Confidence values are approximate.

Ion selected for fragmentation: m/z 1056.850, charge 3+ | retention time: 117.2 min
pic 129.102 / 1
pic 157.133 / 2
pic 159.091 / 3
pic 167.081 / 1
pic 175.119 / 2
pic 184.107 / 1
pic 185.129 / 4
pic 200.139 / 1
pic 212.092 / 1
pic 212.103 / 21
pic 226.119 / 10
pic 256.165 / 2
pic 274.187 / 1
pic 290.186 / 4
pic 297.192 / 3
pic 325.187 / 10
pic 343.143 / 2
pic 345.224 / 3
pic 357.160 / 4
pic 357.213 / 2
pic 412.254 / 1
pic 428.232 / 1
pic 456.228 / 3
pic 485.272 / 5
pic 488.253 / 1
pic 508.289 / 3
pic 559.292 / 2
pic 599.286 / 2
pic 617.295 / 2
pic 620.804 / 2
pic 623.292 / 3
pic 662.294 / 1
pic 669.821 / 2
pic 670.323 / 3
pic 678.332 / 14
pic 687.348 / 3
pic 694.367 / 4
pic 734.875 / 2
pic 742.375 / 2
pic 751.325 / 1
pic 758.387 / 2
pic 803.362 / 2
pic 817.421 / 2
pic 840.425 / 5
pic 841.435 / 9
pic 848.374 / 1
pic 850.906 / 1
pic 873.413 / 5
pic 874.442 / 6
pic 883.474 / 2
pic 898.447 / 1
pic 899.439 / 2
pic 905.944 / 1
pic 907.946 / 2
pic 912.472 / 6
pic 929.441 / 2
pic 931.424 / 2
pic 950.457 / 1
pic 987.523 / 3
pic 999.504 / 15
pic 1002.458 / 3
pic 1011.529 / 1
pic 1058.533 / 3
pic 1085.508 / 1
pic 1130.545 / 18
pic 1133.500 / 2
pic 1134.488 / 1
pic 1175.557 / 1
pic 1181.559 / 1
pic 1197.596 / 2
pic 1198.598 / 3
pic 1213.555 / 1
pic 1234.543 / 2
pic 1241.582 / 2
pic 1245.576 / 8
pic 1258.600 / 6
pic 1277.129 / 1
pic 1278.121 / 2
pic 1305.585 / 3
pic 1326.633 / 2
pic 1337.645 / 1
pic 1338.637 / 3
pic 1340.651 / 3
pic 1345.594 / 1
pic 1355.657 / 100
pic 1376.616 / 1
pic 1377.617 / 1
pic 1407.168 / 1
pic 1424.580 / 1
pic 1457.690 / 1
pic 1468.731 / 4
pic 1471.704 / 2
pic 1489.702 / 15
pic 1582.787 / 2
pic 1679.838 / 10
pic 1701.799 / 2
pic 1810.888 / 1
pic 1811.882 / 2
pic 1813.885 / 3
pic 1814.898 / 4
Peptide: IAATMEN[Deamidated]AQKGEIMPNIPQMSAFWYAVR (confidence 0.90); IAATMENAQ[Deamidated]KGEIMPNIPQMSAFWYAVR (confidence 0.05)
Explained intensity: 78%
Backbone bonds with an ion: 23 of 27
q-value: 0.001
Protein: Maltose/maltodextrin-binding periplasmic protein (malE, P0AEX9)
Species: Escherichia coli
Observed mass: 3167.528 Da
Order not fixed by the main ion series: I1-A2, N7-A8, K10-E12
Assignments, assuming the first: y1 = 175.119, y2 = 274.187, y3 = 345.224, y4 = 508.289, y5 = 694.367, y6 = 841.435, y7 = 912.472, y8 = 999.504, y9 = 1130.545, y10 = 1258.600, y11 = 1355.657, y11++ = 678.332, y12 = 1468.731, y12++ = 734.875, y13 = 1582.787, y14 = 1679.838, y14++ = 840.425, y15 = 1810.888, y15++ = 905.944, b2 = 185.129, b3 = 256.165, b4 = 357.213, b5 = 488.253, b6 = 617.295, b8 = 803.362, b9 = 931.424, b12 = 1245.576, b12++ = 623.292, b14 = 1489.702, b16++ = 850.906, b17 = 1813.885, b20++ = 1085.508, y10-NH3 = 1241.582, y10-H2O++ = 620.804, y11-H2O = 1337.645, y11-NH3 = 1338.637, y11-NH3++ = 669.821, b6-H2O = 599.286, b13-H2O = 1340.651, b14-H2O = 1471.704, b17-H2O++ = 898.447, a2 = 157.133, internal PN-CO = 184.107, internal PN = 212.103, internal PQ = 226.119, internal PNI = 325.187, internal MPN = 343.143, internal PQM = 357.160, internal IMPN = 456.228, internal PQMSAF = 662.294, Imm-W = 159.091, y11-NH3++ M+1 = 670.323, y15 M+1 = 1811.882, b17 M+1 = 1814.898

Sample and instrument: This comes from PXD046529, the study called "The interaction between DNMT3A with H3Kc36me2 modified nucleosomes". Material from Homo sapiens was analysed. Sample conditions: material: recombinant DNMT3A1 (1-427) in complex with H3Kc36me2 nucleosomes; treatment: EDC/sulfo-NHS cross-linking; extract: gel bands above DNMT3A1 1-427, tryptic digest. Proteins were proteolysed with trypsin. Acquired on Orbitrap Fusion Lumos.